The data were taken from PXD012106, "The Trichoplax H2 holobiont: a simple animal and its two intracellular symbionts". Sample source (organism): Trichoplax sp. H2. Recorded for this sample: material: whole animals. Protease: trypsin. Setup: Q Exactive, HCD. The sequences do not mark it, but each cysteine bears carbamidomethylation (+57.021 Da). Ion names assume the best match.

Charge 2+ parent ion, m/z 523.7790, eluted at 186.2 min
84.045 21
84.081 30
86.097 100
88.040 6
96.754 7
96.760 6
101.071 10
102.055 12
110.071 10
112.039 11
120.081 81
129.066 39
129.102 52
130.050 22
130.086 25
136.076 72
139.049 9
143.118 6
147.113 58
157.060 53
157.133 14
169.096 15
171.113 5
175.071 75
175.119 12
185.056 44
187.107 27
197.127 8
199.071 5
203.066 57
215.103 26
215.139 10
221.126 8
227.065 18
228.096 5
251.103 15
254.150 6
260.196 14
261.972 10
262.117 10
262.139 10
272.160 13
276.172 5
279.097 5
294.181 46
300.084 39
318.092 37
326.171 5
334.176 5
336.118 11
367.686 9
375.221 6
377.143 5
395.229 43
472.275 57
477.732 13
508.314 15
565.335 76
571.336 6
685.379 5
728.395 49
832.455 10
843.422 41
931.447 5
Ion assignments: 147.113 [y1], 262.139 [y2], 375.221 [y3], 472.275 [y4], 571.336 [y5], 685.379 [y6], 832.455 [y7], 215.103 [b2], 129.102 [y1-H2O], 130.086 [y1-NH3], 187.107 [a2], 334.176 [a3], 326.171 [internal PLD], 377.143 [internal DFN], 84.081 [Imm-K-NH3], 86.097 [Imm-L/I], 88.040 [Imm-D], 120.081 [Imm-F]
Best hit: VDFNVPLDK - 0.99
Modified residues: none
Calculated monoisotopic mass: 1045.5444 Da
Intensity explained: 34%
Source protein: Phosphoglycerate kinase (TRIADDRAFT_63295, B3RX85)
Location: 20-28
Neutral mass: 1045.543 Da
Stretches of unproven order: V1-D2